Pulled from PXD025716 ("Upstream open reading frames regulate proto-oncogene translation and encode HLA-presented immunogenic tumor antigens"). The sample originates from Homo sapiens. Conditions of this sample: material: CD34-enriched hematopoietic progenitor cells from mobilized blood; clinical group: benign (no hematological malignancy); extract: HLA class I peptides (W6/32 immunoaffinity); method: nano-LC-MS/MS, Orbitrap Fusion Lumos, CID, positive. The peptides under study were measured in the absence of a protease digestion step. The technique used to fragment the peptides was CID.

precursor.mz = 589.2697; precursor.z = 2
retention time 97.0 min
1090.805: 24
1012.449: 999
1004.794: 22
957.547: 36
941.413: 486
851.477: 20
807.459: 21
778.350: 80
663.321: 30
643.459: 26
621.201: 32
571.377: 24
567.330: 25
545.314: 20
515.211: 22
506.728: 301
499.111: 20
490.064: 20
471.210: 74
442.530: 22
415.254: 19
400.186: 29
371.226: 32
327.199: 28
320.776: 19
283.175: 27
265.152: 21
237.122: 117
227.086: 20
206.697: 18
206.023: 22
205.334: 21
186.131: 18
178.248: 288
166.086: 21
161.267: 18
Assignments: 166.09 [y1], 237.12 [y2], 400.19 [y3], 515.21 [y4], 663.32 [b5], 778.35 [b6], 941.41 [b7], 471.21 [b7++], 1012.45 [b8], 506.73 [b8++]
Candidate: (-17.03)-QTFRFDYAF (prob. 0.99)
Elemental formula: C58H72N12O15
Theoretical neutral mass: 1176.5240 Da
Matched intensity: 71%
Backbone bonds with an ion: 4 of 8
From protein: Kinesin-like protein KIF2A (KIF2A, O00139)
Residues: 272-280
Measured neutral mass: 1176.525 Da